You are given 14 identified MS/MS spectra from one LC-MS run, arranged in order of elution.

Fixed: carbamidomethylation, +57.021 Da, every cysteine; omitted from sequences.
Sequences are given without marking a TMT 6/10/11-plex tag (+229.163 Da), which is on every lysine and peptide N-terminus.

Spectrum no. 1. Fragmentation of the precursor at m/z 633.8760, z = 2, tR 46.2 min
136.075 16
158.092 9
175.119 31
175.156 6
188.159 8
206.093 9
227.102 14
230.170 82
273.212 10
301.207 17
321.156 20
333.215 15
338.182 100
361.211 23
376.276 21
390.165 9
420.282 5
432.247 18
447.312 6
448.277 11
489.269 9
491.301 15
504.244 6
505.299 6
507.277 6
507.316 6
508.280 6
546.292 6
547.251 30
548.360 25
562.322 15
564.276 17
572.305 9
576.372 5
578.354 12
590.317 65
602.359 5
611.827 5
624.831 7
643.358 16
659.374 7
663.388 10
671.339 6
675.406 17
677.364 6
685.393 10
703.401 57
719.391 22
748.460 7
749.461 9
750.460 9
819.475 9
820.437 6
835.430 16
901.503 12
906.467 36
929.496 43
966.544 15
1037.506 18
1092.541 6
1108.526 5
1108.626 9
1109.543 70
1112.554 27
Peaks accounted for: y(1) 376.276; y(2) 447.312; y(3) 548.360; y(4) 663.388; y(6) 819.475; y(7) 966.544; b(1) 301.207; b(2) 448.277; b(3) 505.299; b(5) 719.391; b(6) 820.437; a(1) 273.212; a(2) 420.282; cleaved tag 230.170
Rank 1: AFGVDTAK
Probability: 90%
Taxon: Felis catus | Residues the ladder does not order: none

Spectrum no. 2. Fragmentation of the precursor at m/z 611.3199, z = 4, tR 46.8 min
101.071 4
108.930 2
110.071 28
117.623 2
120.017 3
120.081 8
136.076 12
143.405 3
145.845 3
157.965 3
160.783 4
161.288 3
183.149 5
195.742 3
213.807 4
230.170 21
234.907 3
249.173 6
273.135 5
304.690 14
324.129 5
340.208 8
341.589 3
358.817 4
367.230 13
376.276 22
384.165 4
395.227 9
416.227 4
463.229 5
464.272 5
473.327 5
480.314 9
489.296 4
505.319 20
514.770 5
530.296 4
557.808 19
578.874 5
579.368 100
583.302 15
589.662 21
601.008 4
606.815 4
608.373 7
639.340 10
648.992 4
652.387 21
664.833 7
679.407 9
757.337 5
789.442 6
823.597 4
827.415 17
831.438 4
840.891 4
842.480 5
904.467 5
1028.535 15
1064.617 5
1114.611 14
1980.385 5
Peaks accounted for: y(1) 376.276; y(2) 505.319; y(3) 652.387; y(4) 789.442; y(4)++ 395.227; y(5) 904.467; y(7) 1114.611; y(7)++ 557.808; y(8)++ 639.340; b(1) 367.230; b(2) 480.314; b(3) 608.373; b(3)++ 304.690; b(4) 679.407; b(4)++ 340.208; b(5) 842.480; b(7) 1028.535; b(7)++ 514.770; b(8)++ 583.302; b(9)++ 664.833; b(12)++ 827.415; p-H2O++++ 606.815; internal GEH 324.129; internal PLDH 463.229; Q immonium 101.071; H immonium 110.071; F immonium 120.081; Y immonium 136.076; cleaved tag 230.170
Rank 1: HLQAYGEHYPLDHFEK
Probability: 99%
Taxon: Felis catus | Residues the ladder does not order: G6-E7, P10-L11

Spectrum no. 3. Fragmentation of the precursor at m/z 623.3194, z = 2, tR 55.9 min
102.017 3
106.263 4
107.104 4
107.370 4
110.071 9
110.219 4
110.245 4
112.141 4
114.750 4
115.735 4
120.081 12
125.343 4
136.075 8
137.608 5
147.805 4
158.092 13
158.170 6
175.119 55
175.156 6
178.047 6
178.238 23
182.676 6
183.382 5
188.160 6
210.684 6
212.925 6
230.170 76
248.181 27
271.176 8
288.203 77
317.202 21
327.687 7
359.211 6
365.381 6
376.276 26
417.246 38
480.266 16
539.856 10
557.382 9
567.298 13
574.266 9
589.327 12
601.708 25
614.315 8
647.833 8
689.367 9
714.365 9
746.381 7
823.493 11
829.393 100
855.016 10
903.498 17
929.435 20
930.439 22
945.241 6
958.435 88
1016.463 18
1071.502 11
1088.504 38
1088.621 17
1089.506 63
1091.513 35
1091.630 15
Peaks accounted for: y(1) 175.119; y(2) 288.203; y(3) 417.246; y(7) 929.435; b(1) 317.202; b(2) 480.266; b(3) 567.298; b(4) 714.365; b(5) 829.393; b(6) 958.435; y(1)-NH3 158.092; y(2)-NH3 271.176; a(6) 930.439; p-H2O++ 614.315; F immonium 120.081; Y immonium 136.075; cleaved tag 230.170
Rank 1: SYSFDEIR
Probability: 99%
Taxon: Felis catus | Residues the ladder does not order: none

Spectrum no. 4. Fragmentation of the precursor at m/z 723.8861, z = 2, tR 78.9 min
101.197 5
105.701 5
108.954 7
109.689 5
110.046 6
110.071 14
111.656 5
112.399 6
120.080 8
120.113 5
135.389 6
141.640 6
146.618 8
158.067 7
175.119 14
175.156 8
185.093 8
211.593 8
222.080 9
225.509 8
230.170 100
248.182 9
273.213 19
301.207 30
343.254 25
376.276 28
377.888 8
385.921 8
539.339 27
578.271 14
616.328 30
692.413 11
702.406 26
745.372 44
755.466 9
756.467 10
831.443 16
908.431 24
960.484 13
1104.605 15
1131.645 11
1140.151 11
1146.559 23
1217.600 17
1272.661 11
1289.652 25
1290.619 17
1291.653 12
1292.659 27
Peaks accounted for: y(1) 376.276; y(2) 539.339; y(3) 702.406; y(4) 831.443; y(5) 960.484; y(6) 1146.559; b(1) 301.207; b(3) 616.328; b(4) 745.372; b(5) 908.431; a(1) 273.213; cleaved tag 230.170
Rank 1: AWEEYYK
Probability: 99%
Residues the ladder does not order: none

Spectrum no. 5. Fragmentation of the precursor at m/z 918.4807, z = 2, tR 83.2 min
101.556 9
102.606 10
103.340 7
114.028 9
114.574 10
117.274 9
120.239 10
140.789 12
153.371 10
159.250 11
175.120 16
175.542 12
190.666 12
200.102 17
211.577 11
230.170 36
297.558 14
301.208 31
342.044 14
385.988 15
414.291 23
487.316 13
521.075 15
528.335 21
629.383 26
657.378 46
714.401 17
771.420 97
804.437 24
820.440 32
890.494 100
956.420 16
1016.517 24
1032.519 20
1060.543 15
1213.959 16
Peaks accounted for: y(1) 175.120; y(7) 804.437; y(9) 1016.517; b(1) 301.208; b(2) 414.291; b(3) 528.335; b(4) 657.378; b(5) 820.440; b(7) 1032.519; a(4) 629.383; cleaved tag 230.170
Rank 1: AINEYPDSCAVLVR
Probability: 99%
Taxon: Felis catus | Residues the ladder does not order: P6-D7, S8-V13

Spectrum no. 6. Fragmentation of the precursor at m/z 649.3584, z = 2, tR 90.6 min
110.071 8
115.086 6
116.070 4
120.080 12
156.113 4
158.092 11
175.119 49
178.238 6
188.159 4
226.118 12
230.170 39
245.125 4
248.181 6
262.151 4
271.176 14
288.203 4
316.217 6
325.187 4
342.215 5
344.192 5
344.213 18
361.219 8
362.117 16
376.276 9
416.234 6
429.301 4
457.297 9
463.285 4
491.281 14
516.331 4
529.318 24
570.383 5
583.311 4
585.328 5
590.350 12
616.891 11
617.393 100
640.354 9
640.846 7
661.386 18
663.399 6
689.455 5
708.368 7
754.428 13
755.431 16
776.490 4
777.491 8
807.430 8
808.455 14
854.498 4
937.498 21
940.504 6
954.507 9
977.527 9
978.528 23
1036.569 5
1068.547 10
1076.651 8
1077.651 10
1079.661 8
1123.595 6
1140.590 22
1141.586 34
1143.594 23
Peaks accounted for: y(1) 175.119; y(2) 262.151; y(3) 361.219; y(6) 708.368; y(7) 807.430; y(8) 954.507; b(1) 344.213; b(2) 491.281; b(3) 590.350; b(4) 661.386; b(5) 808.455; b(6) 937.498; b(7) 1036.569; b(8) 1123.595; y(1)-NH3 158.092; y(2)-NH3 245.125; y(3)-NH3 344.192; a(1) 316.217; a(2) 463.285; p-H2O++ 640.354; p-NH3++ 640.846; F immonium 120.080; cleaved tag 230.170
Rank 1: NFVAFEVSR
Probability: 99%
Taxon: Felis catus | Residues the ladder does not order: none

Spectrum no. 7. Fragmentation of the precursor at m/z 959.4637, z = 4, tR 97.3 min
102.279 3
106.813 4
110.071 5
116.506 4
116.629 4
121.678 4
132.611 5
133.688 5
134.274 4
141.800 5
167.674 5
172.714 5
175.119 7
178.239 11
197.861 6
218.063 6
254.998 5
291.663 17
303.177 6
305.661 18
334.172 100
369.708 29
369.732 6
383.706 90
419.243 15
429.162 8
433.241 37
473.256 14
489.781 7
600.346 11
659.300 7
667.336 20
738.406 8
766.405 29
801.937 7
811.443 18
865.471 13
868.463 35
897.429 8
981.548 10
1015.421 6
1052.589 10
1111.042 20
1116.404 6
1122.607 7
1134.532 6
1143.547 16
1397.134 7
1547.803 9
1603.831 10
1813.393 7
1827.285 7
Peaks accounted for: y(1) 175.119; y(2) 303.177; y(5) 600.346; y(7) 811.443; y(8) 868.463; y(9) 981.548; y(10) 1052.589; y(15) 1603.831; b(2) 473.256; b(3)++ 305.661; b(4) 667.336; b(4)++ 334.172; b(5) 766.405; b(5)++ 383.706; b(6) 865.471; b(6)++ 433.241; b(7)++ 489.781; b(9) 1122.607; y(22)-NH3++ 1134.532; a(5) 738.406; internal PSED 429.162; H immonium 110.071
Rank 1: QDHGVVISGPSEDPDM[+15.9949]AGGHGPYSFALGPNPTVQR
Probability: 90%
Taxon: Felis catus | Residues the ladder does not order: Q1-D2, S8-G9, P10-H20, G21-F25, P29-N30, P31-V33

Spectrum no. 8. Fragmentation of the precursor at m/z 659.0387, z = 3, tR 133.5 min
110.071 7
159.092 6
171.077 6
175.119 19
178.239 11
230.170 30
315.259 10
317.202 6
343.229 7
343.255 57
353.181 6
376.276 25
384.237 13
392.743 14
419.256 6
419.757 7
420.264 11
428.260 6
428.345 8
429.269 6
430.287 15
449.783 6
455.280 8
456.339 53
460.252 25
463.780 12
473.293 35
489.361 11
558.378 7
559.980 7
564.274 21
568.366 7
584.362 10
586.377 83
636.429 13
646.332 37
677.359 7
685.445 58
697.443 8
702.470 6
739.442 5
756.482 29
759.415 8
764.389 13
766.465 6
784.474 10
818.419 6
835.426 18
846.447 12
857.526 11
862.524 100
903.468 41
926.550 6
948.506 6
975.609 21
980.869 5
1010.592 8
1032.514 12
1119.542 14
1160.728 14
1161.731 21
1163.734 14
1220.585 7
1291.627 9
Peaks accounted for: y(1) 175.119; y(6) 564.274; y(7) 677.359; y(8) 764.389; y(9) 835.426; y(10) 948.506; b(1) 317.202; b(2) 430.287; b(4) 584.362; b(5) 697.443; b(6) 784.474; b(8) 926.550; b(6)-H2O 766.465; a(6) 756.482; cleaved tag 230.170
Rank 1: SLPGLSAATLASLGGTSSR
Probability: 90%
Taxon: Felis catus | Residues the ladder does not order: P3-G4, G14-S18

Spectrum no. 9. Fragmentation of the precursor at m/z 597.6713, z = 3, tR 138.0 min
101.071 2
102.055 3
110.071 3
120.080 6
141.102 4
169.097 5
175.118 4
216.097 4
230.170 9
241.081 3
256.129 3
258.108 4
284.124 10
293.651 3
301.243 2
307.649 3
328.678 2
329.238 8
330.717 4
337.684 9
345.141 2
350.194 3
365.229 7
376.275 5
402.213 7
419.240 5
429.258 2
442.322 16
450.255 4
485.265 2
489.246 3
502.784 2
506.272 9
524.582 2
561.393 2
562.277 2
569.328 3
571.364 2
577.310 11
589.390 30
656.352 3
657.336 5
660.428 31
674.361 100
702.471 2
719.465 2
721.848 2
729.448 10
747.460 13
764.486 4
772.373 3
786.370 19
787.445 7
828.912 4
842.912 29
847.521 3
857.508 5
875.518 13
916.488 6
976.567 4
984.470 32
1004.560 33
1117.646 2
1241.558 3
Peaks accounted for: y(1) 175.118; y(3) 419.240; y(4) 506.272; y(5) 577.310; y(6) 674.361; y(6)++ 337.684; y(7) 787.445; y(8) 916.488; b(1) 329.238; b(2) 442.322; b(3) 589.390; b(4) 660.428; b(5) 747.460; b(6) 875.518; b(7) 1004.560; b(8) 1117.646; y(3)-NH3 402.213; y(4)-NH3 489.246; y(6)-H2O 656.352; y(6)-NH3 657.336; y(6)-H2O++ 328.678; b(5)-H2O 729.448; b(6)-H2O 857.508; a(1) 301.243; a(3) 561.393; a(5) 719.465; a(6) 847.521; a(7) 976.567; internal PA-CO 141.102; internal PA 169.097; internal SQ 216.097; internal PAS 256.129; internal QE 258.108; internal SQE 345.141; Q immonium 101.071; E immonium 102.055; F immonium 120.080; cleaved tag 230.170
Rank 1: VLFASQEIPASPFR
Probability: 99%
Taxon: Felis catus | Residues the ladder does not order: P12-F13

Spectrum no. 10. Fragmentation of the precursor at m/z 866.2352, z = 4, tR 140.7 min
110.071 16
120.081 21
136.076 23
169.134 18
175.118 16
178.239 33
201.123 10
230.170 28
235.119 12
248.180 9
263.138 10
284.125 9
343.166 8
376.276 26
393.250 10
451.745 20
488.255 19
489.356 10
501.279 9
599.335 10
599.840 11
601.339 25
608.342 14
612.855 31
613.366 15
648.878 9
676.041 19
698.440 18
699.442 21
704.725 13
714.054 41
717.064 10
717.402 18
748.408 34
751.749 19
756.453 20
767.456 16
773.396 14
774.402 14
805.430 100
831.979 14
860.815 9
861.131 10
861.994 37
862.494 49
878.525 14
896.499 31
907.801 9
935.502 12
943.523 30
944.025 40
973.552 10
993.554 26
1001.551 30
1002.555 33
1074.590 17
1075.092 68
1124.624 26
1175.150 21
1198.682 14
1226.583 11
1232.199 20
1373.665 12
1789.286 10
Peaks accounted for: y(1) 175.118; y(7)++ 698.440; y(10)++ 861.994; y(11)++ 943.523; y(13)++ 1074.590; b(2) 488.255; b(3) 601.339; b(4) 748.408; b(5) 805.430; b(7) 1001.551; a(7) 973.552; F immonium 120.081; Y immonium 136.076; cleaved tag 230.170; y(10)++ M+1 862.494; y(11)++ M+1 944.025; b(7) M+1 1002.555
Rank 1: EEIFGPVLTVYVYPDDKYKETLR
Probability: 90%
Taxon: Felis catus | Residues the ladder does not order: E1-E2, P6-V7, L8-V10, Y11-V12, P14-D16, K17-L22

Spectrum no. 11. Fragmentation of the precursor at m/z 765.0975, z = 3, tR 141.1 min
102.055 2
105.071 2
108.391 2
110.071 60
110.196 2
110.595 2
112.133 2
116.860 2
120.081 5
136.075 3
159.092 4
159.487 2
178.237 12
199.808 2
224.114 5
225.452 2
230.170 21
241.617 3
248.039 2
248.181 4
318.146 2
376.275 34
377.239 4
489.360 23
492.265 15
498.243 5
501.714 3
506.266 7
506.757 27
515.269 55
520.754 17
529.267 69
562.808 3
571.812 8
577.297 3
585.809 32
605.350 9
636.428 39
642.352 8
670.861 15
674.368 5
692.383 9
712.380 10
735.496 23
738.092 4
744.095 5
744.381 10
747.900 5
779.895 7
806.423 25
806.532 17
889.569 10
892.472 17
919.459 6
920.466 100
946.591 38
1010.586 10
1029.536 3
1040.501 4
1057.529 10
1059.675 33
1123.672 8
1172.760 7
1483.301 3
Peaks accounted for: y(1) 376.275; y(2) 489.360; y(3) 636.428; y(4) 735.496; y(5) 806.532; y(7) 1010.586; y(8) 1123.672; b(1) 377.239; b(2) 492.265; b(3) 605.350; b(4) 692.383; b(5) 806.423; b(6) 920.466; b(7) 1057.529; b(7)++ 529.267; b(8)++ 585.809; b(9)++ 642.352; b(10)++ 670.861; b(11)++ 744.381; b(12)++ 779.895; y(6)-CH4SO 889.569; y(7)-CH4SO 946.591; y(8)-CH4SO 1059.675; y(9)-CH4SO 1172.760; b(4)-H2O 674.368; b(7)-NH3 1040.501; b(7)-NH3++ 520.754; b(8)-NH3++ 577.297; a(6) 892.472; a(7) 1029.536; internal LGM[+15.9949] 318.146; H immonium 110.071; F immonium 120.081; cleaved tag 230.170
Rank 1: FDLSNNHLLGM[+15.9949]AVFLK
Probability: 99%
Taxon: Felis catus | Residues the ladder does not order: none

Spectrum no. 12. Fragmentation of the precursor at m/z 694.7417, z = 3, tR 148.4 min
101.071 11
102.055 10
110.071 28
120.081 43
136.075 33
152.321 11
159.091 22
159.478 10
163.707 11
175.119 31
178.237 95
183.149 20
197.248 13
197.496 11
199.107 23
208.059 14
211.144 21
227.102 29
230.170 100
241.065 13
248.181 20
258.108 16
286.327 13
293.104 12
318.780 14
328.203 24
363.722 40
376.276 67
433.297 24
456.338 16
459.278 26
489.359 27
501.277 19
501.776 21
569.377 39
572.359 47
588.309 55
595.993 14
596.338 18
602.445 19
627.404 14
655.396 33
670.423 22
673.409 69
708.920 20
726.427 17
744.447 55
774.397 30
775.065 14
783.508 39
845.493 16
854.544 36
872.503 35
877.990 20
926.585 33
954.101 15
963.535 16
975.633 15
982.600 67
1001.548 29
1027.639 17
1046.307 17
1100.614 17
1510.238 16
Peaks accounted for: y(1) 175.119; y(5) 569.377; y(6) 670.423; y(7) 783.508; y(8) 854.544; y(10) 982.600; b(3) 459.278; b(4) 572.359; b(5) 673.409; b(6) 744.447; b(7) 872.503; b(8) 1001.548; b(9) 1100.614; b(5)-H2O 655.396; b(6)-H2O 726.427; Q immonium 101.071; E immonium 102.055; cleaved tag 230.170
Rank 1: AGTLTAQEVGAALTPLLAR
Probability: 99%
Taxon: Felis catus | Residues the ladder does not order: A1-T3, G10-A11, P15-A18

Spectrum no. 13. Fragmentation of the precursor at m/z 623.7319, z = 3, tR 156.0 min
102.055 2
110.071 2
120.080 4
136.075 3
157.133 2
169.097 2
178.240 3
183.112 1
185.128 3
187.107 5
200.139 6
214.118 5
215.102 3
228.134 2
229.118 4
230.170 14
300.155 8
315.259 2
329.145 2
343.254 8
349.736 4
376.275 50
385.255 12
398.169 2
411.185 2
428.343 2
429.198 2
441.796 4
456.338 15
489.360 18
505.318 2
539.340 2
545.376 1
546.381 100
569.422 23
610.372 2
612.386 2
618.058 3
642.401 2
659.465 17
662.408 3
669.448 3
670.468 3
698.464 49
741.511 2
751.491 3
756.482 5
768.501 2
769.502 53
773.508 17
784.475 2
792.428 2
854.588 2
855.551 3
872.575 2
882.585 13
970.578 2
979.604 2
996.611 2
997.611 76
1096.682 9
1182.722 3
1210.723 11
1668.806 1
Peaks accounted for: y(1) 376.275; y(2) 489.360; y(3) 546.381; y(4) 659.465; y(5) 773.508; y(6) 872.575; b(1) 343.254; b(2) 456.338; b(3) 569.422; b(4) 698.464; b(5) 769.502; b(6) 882.585; b(7) 997.611; b(8) 1096.682; b(9) 1210.723; y(5)-NH3 756.482; y(6)-NH3 855.551; y(7)-NH3 970.578; b(5)-H2O 751.491; b(7)-H2O 979.604; a(1) 315.259; a(2) 428.343; a(4) 670.468; a(5) 741.511; a(6) 854.588; a(9) 1182.722; p-NH3+++ 618.058; internal AL-CO 157.133; internal AL 185.128; internal DV-CO 187.107; internal NI-CO 200.139; internal VN 214.118; internal DV 215.102; internal NI 228.134; internal LD 229.118; internal ALD 300.155; internal DVN 329.145; internal EALD 429.198; E immonium 102.055; cleaved tag 230.170
Rank 1: LLIEALDVNIGIK
Probability: 99%
Taxon: Felis catus | Residues the ladder does not order: none

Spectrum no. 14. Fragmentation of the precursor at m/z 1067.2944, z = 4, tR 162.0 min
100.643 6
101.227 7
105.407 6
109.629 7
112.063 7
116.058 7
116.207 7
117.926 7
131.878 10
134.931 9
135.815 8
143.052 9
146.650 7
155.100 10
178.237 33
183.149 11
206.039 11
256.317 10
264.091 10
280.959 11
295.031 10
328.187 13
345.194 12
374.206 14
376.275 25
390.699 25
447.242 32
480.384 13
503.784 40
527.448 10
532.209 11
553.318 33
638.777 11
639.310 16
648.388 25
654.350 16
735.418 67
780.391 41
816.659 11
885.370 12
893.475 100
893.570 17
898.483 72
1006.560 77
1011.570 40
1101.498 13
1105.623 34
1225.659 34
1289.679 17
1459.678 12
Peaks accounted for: y(1) 376.275; y(4) 648.388; y(5) 735.418; y(6) 898.483; y(7) 1011.570; y(9) 1225.659; b(4) 780.391; b(5) 893.475; b(6) 1006.560; b(7) 1105.623; b(9)-H2O 1289.679; a(3) 639.310; internal LVD 328.187; internal PIY 374.206
Rank 1: YNCLLLVDSVASLCGTPIYMDQQGIDVLYSGSQK
Probability: 90%
Taxon: Felis catus | Residues the ladder does not order: Y1-L4, D8-I25, D26-V27, G31-Q33

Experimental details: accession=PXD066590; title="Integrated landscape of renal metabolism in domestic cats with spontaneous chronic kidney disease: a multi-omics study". Taxonomy: Felis catus. Sample details: material: kidney medulla. The digest was prepared with trypsin. The mass spectrometer was Orbitrap Fusion Lumos.